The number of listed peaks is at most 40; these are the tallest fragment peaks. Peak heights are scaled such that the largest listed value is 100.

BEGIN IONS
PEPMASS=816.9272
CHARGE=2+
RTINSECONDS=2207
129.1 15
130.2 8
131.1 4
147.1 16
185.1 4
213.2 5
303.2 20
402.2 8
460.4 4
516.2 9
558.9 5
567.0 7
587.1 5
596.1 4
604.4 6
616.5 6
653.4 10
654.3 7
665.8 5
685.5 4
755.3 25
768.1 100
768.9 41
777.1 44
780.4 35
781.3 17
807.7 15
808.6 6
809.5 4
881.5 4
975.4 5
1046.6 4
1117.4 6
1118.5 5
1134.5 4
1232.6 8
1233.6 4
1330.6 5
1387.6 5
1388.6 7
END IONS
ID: VLDAVRGS[+79.9663]PAANVGVK (prob. 95%)
Calculated mass: 1631.8396 Da
Intensity explained: 68%
Backbone bonds with an ion: 11 of 15
Protein: Transthyretin (TTR, O46375)
Organism: Bos taurus
Neutral mass: 1631.840 Da
Ions assigned:
- parent-H3PO4^2, 768.1
- b8-H3PO4, 780.4
- y8, 755.3
- y3, 303.2
- b8-H3PO4 iso1, 781.3
- y1, 147.1
- y1-H2O, 129.1
- parent-H2O^2, 807.7
- y13^2, 653.4
- y5, 516.2
- b13-H3PO4, 1232.6
- y4, 402.2
- b15-H3PO4, 1388.6
- b6, 654.3
- y13-H3PO4^2, 604.4
- b14, 1387.6
- b13^2, 665.8
- b13, 1330.6
- b2, 213.2
- b9, 975.4
- b10, 1046.6
- a2, 185.1
- b13-H3PO4 iso1, 1233.6
- y10-H3PO4, 881.5

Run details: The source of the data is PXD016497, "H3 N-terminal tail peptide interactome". Sample source (organism): Xenopus laevis. Recorded for this sample: material: egg extract; extract: biotinylated H3.3 N-terminal tail peptide pull-down, streptavidin beads. The digest was prepared with trypsin. These are HCD spectra acquired on Orbitrap Fusion. Fragments were measured at unit resolution, so match them within 0.5 m/z.